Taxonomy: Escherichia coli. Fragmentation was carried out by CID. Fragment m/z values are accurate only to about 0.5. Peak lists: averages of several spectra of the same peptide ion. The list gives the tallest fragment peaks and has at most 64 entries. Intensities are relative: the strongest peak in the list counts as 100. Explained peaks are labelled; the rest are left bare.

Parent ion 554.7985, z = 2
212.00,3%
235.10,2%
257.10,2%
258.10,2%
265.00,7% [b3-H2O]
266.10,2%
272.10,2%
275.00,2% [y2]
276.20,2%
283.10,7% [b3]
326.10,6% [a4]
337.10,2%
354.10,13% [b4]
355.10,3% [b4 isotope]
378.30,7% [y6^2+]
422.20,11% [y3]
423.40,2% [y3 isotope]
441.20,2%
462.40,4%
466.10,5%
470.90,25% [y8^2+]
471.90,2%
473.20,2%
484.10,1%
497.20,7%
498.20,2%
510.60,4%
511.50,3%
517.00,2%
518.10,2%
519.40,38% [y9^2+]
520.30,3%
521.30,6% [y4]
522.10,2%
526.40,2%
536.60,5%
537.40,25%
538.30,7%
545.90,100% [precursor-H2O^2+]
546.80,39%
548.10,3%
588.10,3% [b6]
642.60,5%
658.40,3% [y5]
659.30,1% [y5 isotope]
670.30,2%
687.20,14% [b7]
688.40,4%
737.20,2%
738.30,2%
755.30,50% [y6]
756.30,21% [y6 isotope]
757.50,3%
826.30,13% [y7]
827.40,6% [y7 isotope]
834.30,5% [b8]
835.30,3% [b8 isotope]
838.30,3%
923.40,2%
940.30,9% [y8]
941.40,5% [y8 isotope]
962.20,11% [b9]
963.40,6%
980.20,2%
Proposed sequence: APNAPHVFQK, high, 99%
Modifications: none; Formula: C51H77N15O13; Bond coverage: 9 of 9; Source protein: Protein-export protein SecB (secB, P0AG86); Protein positions: 25-34; Order taken from the database: none